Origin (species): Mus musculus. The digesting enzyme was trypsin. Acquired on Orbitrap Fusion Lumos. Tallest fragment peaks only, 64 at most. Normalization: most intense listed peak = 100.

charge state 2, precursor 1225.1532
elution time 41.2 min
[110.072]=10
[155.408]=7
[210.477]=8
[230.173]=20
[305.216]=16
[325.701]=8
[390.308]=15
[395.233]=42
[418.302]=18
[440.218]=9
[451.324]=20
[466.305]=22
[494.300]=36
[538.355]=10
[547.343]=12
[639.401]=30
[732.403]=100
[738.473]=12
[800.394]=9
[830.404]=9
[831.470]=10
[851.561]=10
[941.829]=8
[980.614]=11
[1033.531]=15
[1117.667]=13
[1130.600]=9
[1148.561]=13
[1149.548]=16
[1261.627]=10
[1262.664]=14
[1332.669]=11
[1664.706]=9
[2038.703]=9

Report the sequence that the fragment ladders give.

Converting the precursor at m/z 1225.1532 (2+) to neutral mass gives 2448.292 Da.

y ladder, read from the C-terminal end, beginning with water plus a proton (19.018):
y1 451.324: +432.306 = K(+304.21)
y2 538.355: +87.031 = S
y3 639.401: +101.046 = T
y4 738.473: +99.072 = V
y5 851.561: +113.088 = L/I
y6 980.614: +129.053 = E
y7 1117.667: +137.053 = H
From the last y ion to the whole peptide (MH+): 1331.63 = unidentified residues

Stepping through the b ions from the N-terminus, beginning from a proton (1.007):
b1 418.302: +417.295 = L/I with the terminal +304.21
b2 547.343: +129.041 = E
b(n) 1033.531: +486.188 = unidentified residues
b(n) 1148.561: +115.030 = D
b(n) 1261.627: +113.066 = L/I
b(n) 1332.669: +71.042 = A

These singly charged ions give only part of the sequence: (+304.21)-LE(486.188 Da)DLAHELVTSK(+304.21). I and L are not distinguished.

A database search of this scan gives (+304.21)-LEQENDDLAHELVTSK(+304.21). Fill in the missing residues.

486.188: QEND, 486.171 by calculation
Peptide mass: 2448.299 Da (calculated).

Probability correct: 90%
Annotated peaks:
mz,ion
451.324,y1+
538.355,y2+
639.401,y3+
738.473,y4+
851.561,y5+
980.614,y6+
1117.667,y7+
418.302,b1+
547.343,b2+
1033.531,b6+
1148.561,b7+
1261.627,b8+
1332.669,b9+
390.308,a1+
110.072,H immonium
305.216,whole tag